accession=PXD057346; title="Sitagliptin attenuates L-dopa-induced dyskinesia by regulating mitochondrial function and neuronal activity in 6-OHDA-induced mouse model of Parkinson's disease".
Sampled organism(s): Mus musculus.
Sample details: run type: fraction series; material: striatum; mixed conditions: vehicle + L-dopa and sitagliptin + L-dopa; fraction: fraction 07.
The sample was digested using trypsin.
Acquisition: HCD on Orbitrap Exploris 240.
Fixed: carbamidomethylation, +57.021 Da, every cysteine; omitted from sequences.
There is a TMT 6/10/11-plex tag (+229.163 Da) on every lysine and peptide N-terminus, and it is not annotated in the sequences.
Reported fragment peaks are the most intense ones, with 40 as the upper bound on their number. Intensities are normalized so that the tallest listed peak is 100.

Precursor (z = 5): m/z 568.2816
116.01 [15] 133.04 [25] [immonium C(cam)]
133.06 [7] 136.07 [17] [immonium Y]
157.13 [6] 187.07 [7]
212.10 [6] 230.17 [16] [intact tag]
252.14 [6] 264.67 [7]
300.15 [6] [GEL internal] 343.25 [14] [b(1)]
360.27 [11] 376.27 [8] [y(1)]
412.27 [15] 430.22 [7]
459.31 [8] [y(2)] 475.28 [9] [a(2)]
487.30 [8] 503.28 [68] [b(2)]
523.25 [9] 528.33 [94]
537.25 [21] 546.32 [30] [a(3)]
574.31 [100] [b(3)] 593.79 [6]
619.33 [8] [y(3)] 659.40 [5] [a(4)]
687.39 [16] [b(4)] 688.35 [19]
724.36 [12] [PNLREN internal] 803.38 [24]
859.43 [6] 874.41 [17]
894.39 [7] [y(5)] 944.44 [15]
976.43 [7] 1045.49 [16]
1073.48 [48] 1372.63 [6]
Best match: LCAIPNLRENYGELADCCT[-18.0106]K
Estimated probability: 0.40
Other candidates: none close